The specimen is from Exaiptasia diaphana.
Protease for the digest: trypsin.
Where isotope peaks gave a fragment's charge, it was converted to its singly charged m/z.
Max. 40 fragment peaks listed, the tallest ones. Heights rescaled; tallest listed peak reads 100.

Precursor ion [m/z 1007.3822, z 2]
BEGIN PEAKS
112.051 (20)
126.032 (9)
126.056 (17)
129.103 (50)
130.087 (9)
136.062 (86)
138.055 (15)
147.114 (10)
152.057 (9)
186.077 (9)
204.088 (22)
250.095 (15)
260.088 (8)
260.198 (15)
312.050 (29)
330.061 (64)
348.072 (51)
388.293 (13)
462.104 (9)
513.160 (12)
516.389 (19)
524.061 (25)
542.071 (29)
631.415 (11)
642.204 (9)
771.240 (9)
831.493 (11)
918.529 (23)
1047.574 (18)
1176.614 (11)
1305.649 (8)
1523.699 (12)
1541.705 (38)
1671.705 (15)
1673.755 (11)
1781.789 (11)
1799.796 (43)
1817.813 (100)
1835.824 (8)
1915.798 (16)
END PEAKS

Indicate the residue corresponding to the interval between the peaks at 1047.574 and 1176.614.
Observed difference: 129.040. Matching residue: glutamate (E). Residue mass: 129.043.

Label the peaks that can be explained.
y1-18 129.103 | y1-17 130.087 | y1 147.114 | b3 260.088 | y2 260.198 | y3 388.293 | y4 516.389 | y5 631.415 | y7 831.493 | y8 918.529 | y9 1047.574 | y10 1176.614 | y11 1305.649

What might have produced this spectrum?
SGDS(+79.97)S(+79.97)DEEESAEDKKLK [85%]; else S(+79.97)GDSS(+79.97)DEEESAEDKKLK [5%]; else S(+79.97)GDS(+79.97)SDEEESAEDKKLK [5%]
The site of the modification is ambiguous.

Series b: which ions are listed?
b3.

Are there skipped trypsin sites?
2 missed: after K14 and K15.

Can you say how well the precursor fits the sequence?
theoretical_mz=1007.3823; error=-0.1 ppm.

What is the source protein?
vesicle-fusing ATPase (A0A913YV21), residues 96 to 112.